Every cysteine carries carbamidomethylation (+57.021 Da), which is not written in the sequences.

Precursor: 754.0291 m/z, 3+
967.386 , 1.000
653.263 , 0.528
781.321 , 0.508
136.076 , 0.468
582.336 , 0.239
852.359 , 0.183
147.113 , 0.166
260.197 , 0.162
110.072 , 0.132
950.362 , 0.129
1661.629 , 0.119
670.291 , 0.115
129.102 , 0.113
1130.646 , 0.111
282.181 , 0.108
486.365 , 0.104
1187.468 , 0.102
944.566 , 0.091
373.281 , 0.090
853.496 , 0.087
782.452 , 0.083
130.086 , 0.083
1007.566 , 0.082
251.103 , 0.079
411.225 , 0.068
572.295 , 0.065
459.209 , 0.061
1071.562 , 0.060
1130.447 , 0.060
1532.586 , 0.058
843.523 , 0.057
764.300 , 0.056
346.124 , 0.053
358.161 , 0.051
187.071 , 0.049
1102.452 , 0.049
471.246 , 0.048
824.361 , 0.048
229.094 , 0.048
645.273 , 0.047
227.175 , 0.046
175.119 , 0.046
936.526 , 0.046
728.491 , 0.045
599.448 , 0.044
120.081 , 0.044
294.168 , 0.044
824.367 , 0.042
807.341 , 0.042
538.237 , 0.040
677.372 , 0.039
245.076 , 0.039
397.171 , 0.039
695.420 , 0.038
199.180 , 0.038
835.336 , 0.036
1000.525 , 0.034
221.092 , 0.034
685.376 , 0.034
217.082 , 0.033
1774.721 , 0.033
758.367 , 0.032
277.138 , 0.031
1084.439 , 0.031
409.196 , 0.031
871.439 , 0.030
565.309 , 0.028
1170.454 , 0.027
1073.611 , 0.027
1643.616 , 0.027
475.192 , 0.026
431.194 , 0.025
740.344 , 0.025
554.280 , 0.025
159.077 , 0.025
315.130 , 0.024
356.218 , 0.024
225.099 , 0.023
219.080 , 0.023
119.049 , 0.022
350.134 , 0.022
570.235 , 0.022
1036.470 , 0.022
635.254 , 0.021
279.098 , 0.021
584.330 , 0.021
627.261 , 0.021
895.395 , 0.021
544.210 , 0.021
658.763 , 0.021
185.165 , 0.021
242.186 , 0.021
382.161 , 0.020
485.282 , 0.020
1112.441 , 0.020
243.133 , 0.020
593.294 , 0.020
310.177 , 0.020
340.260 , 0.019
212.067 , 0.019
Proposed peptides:
  HRDEDQADYGETDEILIIK (prob. 99%)
Modifications: none
Elemental formula: C96H150N26O37
Precursor mass error: -0.0 ppm
Intensity explained: 73%
Neutral mass: 2259.065 Da
Labelled peaks: immonium H 110.072; y1-18 129.102; y1-17 130.086; immonium Y 136.076; y1 147.113; int(AD-28) 159.077; int(AD) 187.071; int(IL-28) 199.180; int(TD) 217.082; int(YG) 221.092; int(IL) 227.175; y2-18 242.186; int(EI) 243.133; int(DE) 245.076; int(DY-28) 251.103; y2 260.197; b2-17 277.138; int(DY) 279.098; b2 294.168; int(DQA) 315.130; int(ILI) 340.260; int(ETD) 346.124; int(ADY) 350.134; int(EIL) 356.218; int(DEI) 358.161; y3 373.281; b6-18^2+ 382.161; b3 409.196; int(TDEI) 459.209; int(DEIL) 471.246; b8-18^2+ 475.192; y4 486.365; b4 538.237; y5 599.448; b5-18 635.254; b5 653.263; b11^2+ 658.763; y6 728.491; b6-17 764.300; b6 781.321; a7 824.367; b7-17 835.336; y7 843.523; b7 852.359; y8 944.566; b8-17 950.362; b8 967.386; y9 1073.611; a9 1102.452; b9-18 1112.441; b9 1130.447; b10-17 1170.454; b10 1187.468; b13 1532.586; b14-18 1643.616; b14 1661.629; b15 1774.721

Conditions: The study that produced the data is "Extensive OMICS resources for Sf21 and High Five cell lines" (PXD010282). Organisms in this study: Spodoptera frugiperda and Trichoplusia ni. Sample conditions: strain: Sf21; material: cells; extract: tryptic peptides, high pH reversed-phase prefractionated; method: MaxQuant Andromeda peak list, HCD FTMS. Peptides were produced with trypsin as the protease. Where isotope peaks gave a fragment's charge, it was converted to its singly charged m/z.